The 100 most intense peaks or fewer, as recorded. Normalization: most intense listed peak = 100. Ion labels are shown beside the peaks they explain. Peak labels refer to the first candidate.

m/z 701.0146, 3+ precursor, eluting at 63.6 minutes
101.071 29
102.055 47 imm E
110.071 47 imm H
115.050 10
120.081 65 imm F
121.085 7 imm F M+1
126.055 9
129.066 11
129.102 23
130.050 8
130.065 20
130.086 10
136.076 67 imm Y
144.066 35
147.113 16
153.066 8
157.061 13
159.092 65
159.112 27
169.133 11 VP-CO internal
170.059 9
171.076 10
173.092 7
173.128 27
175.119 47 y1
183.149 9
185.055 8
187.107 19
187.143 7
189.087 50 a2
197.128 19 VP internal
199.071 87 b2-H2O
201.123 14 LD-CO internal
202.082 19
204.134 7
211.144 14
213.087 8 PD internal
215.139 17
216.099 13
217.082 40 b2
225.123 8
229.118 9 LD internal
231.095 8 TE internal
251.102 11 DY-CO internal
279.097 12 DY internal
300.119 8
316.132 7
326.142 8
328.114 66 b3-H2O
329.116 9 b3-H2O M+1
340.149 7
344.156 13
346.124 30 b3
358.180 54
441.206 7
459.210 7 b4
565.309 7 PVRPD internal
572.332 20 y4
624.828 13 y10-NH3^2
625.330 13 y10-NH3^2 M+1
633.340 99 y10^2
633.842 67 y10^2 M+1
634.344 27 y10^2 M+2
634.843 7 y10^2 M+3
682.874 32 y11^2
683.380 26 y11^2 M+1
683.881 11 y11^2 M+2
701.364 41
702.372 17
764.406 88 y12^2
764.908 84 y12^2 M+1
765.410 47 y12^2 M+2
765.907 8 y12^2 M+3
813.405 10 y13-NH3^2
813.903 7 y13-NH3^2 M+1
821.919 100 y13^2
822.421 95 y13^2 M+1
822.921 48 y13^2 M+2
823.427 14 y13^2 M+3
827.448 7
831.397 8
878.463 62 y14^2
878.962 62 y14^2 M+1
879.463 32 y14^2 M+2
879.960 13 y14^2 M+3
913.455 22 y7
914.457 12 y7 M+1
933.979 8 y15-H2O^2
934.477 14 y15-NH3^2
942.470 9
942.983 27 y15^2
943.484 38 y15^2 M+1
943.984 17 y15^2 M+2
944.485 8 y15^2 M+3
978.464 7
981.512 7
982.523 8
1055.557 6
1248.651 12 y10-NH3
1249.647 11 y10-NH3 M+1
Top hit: DTELDYVPVRPDEHFIR, probability 99%
Modified residues: none
Elemental formula: C94H141N25O30
Calculated mass: 2100.0276 Da
Precursor mass error: -2.7 ppm
Backbone bonds with an ion: 9 of 16
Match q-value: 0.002
Taxon: Drosophila melanogaster
Order taken from the database: D1-T2, P8-R10, P11-E13, H14-I16

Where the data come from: The analysed material came from Drosophila melanogaster. The peptides result from digestion with trypsin. Fragment spectra were generated by HCD and measured on Q Exactive.